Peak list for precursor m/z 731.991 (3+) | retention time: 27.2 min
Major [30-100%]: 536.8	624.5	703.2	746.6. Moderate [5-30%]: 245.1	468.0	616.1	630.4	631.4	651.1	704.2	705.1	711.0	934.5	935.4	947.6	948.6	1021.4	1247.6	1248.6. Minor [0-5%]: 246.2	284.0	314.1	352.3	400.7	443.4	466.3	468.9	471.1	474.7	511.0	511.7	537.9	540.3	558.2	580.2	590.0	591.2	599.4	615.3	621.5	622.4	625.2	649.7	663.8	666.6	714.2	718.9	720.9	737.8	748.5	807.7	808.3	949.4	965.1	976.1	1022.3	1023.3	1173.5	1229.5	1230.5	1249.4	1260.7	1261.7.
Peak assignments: y3 = 466.3 | y4 = 580.2 | y5 = 651.1 | y8 = 934.5 | y8++ = 468.0 | y9 = 1021.4 | y11 = 1247.6 | y11++ = 624.5 | y13++ = 746.6 | b4 = 703.2 | b6 = 947.6 | y11-H2O = 1229.5 | b4 iso1 = 704.2 | y8 iso1 = 935.4 | b6 iso1 = 948.6 | y9 iso1 = 1022.3 | y11-H2O iso1 = 1230.5 | y11 iso1 = 1248.6
Assignment: (tmt)-C(cam)EALPM(ox)PESPDAANC(cam)MR
Estimated confidence: 99%
Modified residues: a TMT 6/10/11-plex tag on the N-terminus, carbamidomethylation on C1, oxidation on M6 and carbamidomethylation on C15
Molecular formula: C85[13C]4H145N24[15N]O31S4
Theoretical neutral mass: 2192.9526 Da
Bonds covered: 7 of 16
Source protein: Tyrosine-protein kinase transmembrane receptor ROR2 (ROR2, Q01974)
Protein positions: 286-302
Organism: Homo sapiens
Precursor neutral mass: 2192.951 Da

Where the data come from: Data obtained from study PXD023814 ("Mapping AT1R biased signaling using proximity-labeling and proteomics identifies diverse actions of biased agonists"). The sample material stems from Homo sapiens. Sample conditions: material: cells (streptavidin-enriched proximity-labeled proteins); genotype: doxycycline-inducible AT1R-APEX overexpression; extract: biotin-streptavidin enrichment; method: TMT multiplexed labeling, Orbitrap. The enzyme used for digestion was trypsin. The peptide ions were fragmented by CID. Fragment masses are of low resolution, good to about 0.5 m/z.